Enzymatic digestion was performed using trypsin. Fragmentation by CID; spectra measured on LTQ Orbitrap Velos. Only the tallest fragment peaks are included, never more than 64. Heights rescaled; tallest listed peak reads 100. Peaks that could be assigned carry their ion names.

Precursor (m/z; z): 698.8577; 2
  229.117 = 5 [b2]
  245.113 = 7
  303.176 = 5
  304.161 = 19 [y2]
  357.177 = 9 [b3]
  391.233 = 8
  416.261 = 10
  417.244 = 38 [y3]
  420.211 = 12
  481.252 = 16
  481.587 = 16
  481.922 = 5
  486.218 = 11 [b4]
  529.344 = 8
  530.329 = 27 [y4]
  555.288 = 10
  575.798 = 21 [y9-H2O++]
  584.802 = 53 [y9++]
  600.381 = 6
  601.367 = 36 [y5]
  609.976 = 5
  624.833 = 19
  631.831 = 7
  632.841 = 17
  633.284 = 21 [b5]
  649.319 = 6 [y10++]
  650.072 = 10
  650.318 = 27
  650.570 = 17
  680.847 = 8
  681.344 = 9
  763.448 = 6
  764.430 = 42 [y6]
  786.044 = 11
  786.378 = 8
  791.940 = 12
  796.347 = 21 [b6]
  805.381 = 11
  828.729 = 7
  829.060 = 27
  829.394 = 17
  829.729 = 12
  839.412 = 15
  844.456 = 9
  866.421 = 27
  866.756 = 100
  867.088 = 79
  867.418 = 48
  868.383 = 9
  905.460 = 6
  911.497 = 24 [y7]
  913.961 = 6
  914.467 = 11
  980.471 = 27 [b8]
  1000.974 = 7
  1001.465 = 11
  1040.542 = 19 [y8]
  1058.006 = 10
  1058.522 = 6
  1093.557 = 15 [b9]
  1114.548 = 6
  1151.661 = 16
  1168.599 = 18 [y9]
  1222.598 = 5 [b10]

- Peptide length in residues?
  It has 11 residues.

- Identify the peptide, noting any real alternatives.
  VEQEFYALIQ[+0.9840]R
Est. probability: 0.98